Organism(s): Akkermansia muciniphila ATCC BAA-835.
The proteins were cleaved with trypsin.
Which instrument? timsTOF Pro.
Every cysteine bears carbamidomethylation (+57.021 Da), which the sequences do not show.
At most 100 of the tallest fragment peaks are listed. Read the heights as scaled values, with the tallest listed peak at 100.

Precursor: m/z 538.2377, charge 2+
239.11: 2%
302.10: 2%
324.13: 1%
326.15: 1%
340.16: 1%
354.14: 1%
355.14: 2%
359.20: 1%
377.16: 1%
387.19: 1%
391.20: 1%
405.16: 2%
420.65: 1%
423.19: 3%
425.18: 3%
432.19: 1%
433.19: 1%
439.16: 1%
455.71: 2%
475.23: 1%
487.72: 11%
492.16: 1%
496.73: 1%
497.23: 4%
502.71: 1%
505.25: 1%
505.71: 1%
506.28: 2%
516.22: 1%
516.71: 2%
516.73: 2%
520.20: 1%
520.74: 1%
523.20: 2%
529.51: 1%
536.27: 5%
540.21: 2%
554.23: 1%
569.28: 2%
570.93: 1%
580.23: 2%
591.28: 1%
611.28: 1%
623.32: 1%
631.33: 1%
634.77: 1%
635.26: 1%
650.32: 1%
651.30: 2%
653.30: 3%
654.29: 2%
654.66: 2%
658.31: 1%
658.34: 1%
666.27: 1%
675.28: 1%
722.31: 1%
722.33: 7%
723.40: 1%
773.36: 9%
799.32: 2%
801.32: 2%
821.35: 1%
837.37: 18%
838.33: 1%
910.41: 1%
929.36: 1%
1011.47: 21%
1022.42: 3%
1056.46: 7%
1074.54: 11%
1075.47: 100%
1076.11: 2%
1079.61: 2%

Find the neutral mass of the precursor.
The value is 1074.461 Da, the product of (m/z − 1.00728) and 2.

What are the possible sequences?
THDADLM(+15.99)EK, 99%

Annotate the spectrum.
{"y3": 423.19, "y4": 536.27, "y5": 651.30, "y5++": 326.15, "y6": 722.33, "y7": 837.37, "y8++": 487.72, "b2": 239.11, "b3": 354.14, "b4": 425.18, "b5": 540.21, "b6": 653.30, "b8": 929.36, "y6-CH4SO": 658.34, "y7-CH4SO": 773.36, "y8-CH4SO++": 455.71, "precursor": 1075.47, "internal DAD": 302.10, "internal HDA": 324.13, "internal HDAD": 439.16}

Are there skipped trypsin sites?
None present.

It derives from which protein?
Protein translocase subunit SecA (secA, B2UPV6), residues 418 to 426.